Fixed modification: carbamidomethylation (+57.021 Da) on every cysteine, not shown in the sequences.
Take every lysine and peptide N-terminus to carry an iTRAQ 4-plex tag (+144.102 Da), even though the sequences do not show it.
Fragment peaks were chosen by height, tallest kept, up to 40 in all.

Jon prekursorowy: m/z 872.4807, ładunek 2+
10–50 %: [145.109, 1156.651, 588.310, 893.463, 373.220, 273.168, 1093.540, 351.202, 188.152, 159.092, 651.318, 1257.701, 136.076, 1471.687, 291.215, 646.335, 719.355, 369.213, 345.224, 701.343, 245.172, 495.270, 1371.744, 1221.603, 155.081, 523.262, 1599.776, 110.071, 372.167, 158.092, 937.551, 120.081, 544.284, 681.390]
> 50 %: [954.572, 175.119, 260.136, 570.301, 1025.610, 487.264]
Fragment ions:
m/z 145.109: whole tag
m/z 155.081: int. PG
m/z 158.092: y1-NH3
m/z 175.119: y1
m/z 260.136: b1
m/z 345.224: y3
m/z 369.213: int. PGLT
m/z 373.220: b2
m/z 487.264: b3
m/z 570.301: b4-H2O
m/z 588.310: b4
m/z 701.343: b5-H2O
m/z 719.355: b5
m/z 937.551: y9-NH3
m/z 954.572: y9
m/z 1025.610: y10
m/z 1156.651: y11
m/z 1257.701: y12
m/z 1371.744: y13
Shortlist:
- DLNTMAPGLTIQAVR, 0.99
Mods: only the fixed ones
Molecular formula: C72[13C]3H130N21[15N]O23S
Calculated monoisotopic mass: 1742.9471 Da
Bonds covered: 8 of 14
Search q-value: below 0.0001
From protein: Erlin-1 (Erlin1, Q91X78)

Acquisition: Sample origin: Mus musculus. Sample conditions: material: sperm; itraq mix: Cmtm4 knockout and wild type. The proteins underwent trypsin digestion. Data were collected on Q Exactive.